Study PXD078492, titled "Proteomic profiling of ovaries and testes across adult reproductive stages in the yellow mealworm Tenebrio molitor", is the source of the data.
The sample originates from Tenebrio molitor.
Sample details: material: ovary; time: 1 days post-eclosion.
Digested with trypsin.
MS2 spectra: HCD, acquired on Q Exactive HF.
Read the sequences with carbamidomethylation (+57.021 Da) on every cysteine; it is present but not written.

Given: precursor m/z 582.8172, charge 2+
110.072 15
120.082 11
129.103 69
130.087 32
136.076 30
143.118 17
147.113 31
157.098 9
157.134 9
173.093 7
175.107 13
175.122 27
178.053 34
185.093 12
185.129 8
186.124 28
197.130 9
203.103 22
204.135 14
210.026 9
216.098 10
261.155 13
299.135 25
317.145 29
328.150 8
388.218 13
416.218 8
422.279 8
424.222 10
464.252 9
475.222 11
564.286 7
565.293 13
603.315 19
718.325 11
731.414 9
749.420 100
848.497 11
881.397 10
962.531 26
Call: TTNVPTEFKK (prob. 0.99)
Elemental formula: C52H85N13O17 | Matched intensity: 63% | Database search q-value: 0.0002
Peaks accounted for: 120.082: imm. F, 129.103: y1-H2O, 130.087: y1-NH3, 147.113: y1, 175.107: a2, 185.093: b2-H2O, 197.130: internal-VP, 203.103: b2, 216.098: internal-TN, 299.135: b3-H2O, 317.145: b3, 328.150: internal-PTE, 388.218: a4, 416.218: b4, 422.279: y3, 475.222: internal-PTEF, 603.315: internal-PTEFK, 731.414: y6-H2O, 749.420: y6, 848.497: y7, 962.531: y8